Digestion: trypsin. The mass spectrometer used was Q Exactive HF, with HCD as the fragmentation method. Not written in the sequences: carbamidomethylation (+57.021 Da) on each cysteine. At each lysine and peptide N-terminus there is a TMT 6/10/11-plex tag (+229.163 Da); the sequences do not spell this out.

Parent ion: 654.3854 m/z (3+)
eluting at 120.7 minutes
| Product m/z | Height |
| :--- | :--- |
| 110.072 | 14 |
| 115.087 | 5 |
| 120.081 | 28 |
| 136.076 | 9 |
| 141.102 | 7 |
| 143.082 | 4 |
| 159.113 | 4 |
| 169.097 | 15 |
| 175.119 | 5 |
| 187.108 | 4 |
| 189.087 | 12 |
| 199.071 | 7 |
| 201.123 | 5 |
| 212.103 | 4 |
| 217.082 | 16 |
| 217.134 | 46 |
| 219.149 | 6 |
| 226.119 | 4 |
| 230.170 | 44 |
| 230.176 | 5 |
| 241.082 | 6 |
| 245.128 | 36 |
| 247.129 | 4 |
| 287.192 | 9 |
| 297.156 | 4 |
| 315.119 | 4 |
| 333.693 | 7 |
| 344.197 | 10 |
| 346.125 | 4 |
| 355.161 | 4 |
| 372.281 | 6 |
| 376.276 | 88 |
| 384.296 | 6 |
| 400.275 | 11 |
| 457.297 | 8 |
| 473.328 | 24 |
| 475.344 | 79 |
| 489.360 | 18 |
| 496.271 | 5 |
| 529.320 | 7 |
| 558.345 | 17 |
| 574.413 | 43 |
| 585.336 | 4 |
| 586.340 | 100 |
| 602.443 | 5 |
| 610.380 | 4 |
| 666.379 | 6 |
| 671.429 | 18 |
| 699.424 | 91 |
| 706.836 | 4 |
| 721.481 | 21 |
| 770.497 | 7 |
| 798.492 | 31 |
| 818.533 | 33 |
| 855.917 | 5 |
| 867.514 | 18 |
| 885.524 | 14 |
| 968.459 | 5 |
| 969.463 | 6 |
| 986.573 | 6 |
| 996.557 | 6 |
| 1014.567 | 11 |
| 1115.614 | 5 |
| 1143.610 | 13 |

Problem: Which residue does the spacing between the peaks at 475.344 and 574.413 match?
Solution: The gap amounts to 99.069; the matching residue is valine (V) at residue mass 99.068.

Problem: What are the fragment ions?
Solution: 376.276 (y1) | 475.344 (y2) | 574.413 (y3) | 721.481 (y4) | 818.533 (y5) | 287.192 (b1) | 400.275 (b2) | 457.297 (b3) | 586.340 (b4) | 699.424 (b5) | 798.492 (b6) | 885.524 (b7) | 1014.567 (b8) | 1143.610 (b9) | 867.514 (b7-H2O) | 996.557 (b8-H2O) | 372.281 (a2) | 558.345 (a4) | 671.429 (a5) | 770.497 (a6) | 986.573 (a8) | 1115.614 (a9) | 159.113 (int(VS-CO)) | 169.097 (int(VS-H2O)) | 187.108 (int(VS)) | 189.087 (int(SE-CO)) | 199.071 (int(SE-H2O)) | 217.082 (int(SE)) | 217.134 (int(PF-CO)) | 245.128 (int(PF)) | 344.197 (int(PFV)) | 346.125 (int(SEE)) | 120.081 (Imm-F) | 230.170 (cleaved tag)

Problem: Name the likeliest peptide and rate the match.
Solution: GIGELVSEEPFVVK
Confidence: 99%

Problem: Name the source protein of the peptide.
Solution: Exonuclease 3'-5' domain-containing protein 2 (EXD2, Q9NVH0), residues 383 to 396.

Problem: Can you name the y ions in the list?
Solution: y1, y2, y3, y4 and y5.

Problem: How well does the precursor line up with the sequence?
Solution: Error in ppm: +2.9 (calculated m/z 654.3835).

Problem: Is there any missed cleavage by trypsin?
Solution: Count: 0.